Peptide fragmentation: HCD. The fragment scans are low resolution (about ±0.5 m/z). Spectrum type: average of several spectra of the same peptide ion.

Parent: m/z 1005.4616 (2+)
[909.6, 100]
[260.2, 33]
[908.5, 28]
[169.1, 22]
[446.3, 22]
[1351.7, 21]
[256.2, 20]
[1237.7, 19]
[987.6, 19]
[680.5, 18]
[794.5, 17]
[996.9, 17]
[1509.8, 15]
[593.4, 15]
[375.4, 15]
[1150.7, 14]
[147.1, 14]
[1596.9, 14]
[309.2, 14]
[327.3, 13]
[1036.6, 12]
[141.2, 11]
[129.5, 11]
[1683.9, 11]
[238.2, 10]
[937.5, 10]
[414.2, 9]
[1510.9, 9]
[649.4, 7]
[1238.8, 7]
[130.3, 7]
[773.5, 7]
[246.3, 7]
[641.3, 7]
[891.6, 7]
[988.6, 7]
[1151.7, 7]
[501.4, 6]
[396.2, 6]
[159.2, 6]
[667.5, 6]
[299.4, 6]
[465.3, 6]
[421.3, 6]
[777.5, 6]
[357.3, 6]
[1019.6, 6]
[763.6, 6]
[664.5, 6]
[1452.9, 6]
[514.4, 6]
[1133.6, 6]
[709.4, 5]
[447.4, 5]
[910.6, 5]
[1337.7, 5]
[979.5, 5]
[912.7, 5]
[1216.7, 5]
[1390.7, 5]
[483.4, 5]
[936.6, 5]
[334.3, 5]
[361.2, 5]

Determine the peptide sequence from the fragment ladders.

With m/z 1005.4616 and charge 2+, the precursor has a neutral mass of 2008.909 Da.

Beginning at water plus a proton (19.018), read the y ions from the C-terminus:
y1 147.1: +128.1 = K/Q
y2 260.2: +113.1 = L/I
y3 375.4: +115.2 = D
y4 446.3: +70.9 = A
y5 593.4: +147.1 = F
y6 680.5: +87.1 = S
y7 794.5: +114.0 = N
y8 908.5: +114.0 = N
y9 1036.6: +128.1 = K/Q
y10 1150.7: +114.1 = N
y11 1237.7: +87.0 = S
y12 1351.7: +114.0 = N
y13 1452.9: +101.2 = T
y14 1509.8: +56.9 = G
y15 1596.9: +87.1 = S
y16 1683.9: +87.0 = S
Last y ion to MH+: 326.0 = tentatively Y + Y

Take a proton (1.007) as the start and read the b series from the N-terminus:
b2 169.1: +168.1 = tentatively A + P, order unknown
b3 256.2: +87.1 = S
b4 327.3: +71.1 = A
b5 414.2: +86.9 = S
b6 501.4: +87.2 = S
b(n) 773.5: +272.1 = a gap, left open
b(n) 1216.7: +443.2 = a gap, left open

Combined: {168.1}SASSGTNSN(K/Q)NNSFADL(K/Q). These steps give only the mass of each gap. Mass does not tell L from I, so L stands for either.

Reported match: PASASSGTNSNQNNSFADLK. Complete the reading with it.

The gap of 168.1 is PA, calculated 168.090.
Its calculated mass is 2008.909 Da, and the precursor gives 2008.909.

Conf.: 99%
Annotated peaks: 147.1 [y1], 260.2 [y2], 375.4 [y3], 446.3 [y4], 593.4 [y5], 680.5 [y6], 794.5 [y7], 908.5 [y8], 1036.6 [y9], 1150.7 [y10], 1237.7 [y11], 1351.7 [y12], 1452.9 [y13], 1509.8 [y14], 1596.9 [y15], 1683.9 [y16], 169.1 [b2], 256.2 [b3], 327.3 [b4], 414.2 [b5], 501.4 [b6], 773.5 [b9], 1216.7 [b13], 357.3 [y3-H2O], 777.5 [y7-NH3], 891.6 [y8-NH3], 1019.6 [y9-NH3], 1133.6 [y10-NH3], 667.5 [y12-H2O^2], 238.2 [b3-H2O], 309.2 [b4-H2O], 396.2 [b5-H2O], 483.4 [b6-H2O], 641.3 [b8-H2O], 141.2 [a2], 299.4 [a4], 996.9 [prec-H2O^2], 447.4 [y4 iso1], 1151.7 [y10 iso1], 1238.8 [y11 iso1], 1510.9 [y14 iso1]